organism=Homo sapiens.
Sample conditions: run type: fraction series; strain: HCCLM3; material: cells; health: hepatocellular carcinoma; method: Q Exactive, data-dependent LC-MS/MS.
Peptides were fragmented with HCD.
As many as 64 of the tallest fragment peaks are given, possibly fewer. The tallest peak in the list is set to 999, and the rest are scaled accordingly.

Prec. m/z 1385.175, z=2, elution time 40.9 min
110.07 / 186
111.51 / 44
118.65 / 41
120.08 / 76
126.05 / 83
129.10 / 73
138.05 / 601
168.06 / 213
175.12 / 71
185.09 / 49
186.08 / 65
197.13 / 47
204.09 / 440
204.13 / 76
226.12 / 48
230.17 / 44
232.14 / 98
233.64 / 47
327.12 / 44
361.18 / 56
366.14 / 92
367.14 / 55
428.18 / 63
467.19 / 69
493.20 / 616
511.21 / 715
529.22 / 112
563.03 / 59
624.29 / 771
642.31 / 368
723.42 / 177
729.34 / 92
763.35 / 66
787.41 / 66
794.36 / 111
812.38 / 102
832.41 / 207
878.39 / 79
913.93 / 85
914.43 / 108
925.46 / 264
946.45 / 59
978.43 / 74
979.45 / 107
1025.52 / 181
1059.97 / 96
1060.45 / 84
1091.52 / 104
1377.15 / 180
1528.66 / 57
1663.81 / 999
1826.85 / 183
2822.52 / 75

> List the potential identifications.
(-17.03)-QQSTTLSTLYPSTSSLLTNHQHEGR, probability 99%

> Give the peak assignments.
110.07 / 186 imm(H)
111.51 / 44 ?
118.65 / 41 ?
120.08 / 76 ?
126.05 / 83 ?
129.10 / 73 ?
138.05 / 601 ?
168.06 / 213 ?
175.12 / 71 y_1
185.09 / 49 ?
186.08 / 65 ?
197.13 / 47 ?
204.09 / 440 ?
204.13 / 76 ?
226.12 / 48 ?
230.17 / 44 ?
232.14 / 98 y_2
233.64 / 47 ?
327.12 / 44 b_3
361.18 / 56 y_3
366.14 / 92 ?
367.14 / 55 ?
428.18 / 63 b_4
467.19 / 69 ?
493.20 / 616 ?
511.21 / 715 b_5-H2O
529.22 / 112 b_5
563.03 / 59 ?
624.29 / 771 b_6-H2O
642.31 / 368 b_6
723.42 / 177 ?
729.34 / 92 b_7
763.35 / 66 y_6
787.41 / 66 ?
794.36 / 111 ?
812.38 / 102 b_8-H2O
832.41 / 207 y_15^2
878.39 / 79 ?
913.93 / 85 y_16^2
914.43 / 108 y_16^2 M+1
925.46 / 264 b_9-H2O
946.45 / 59 ?
978.43 / 74 y_8
979.45 / 107 ?
1025.52 / 181 ?
1059.97 / 96 ?
1060.45 / 84 ?
1091.52 / 104 y_9
1377.15 / 180 ?
1528.66 / 57 ?
1663.81 / 999 y_15
1826.85 / 183 y_16
2822.52 / 75 ?

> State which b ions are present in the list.
b3, b4, b5, b6 and b7.

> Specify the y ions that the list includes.
y1, y2, y3, y6, y8, y9, y15 and y16.

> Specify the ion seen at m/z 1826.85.
The ion at m/z 1826.85 is y_16, corresponding to the last 16 residues (YPSTSSLLTNHQHEGR), charge 1+.

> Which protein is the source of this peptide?
Signal transducing adapter molecule 1 (STAM, Q92783), residues 189 to 213.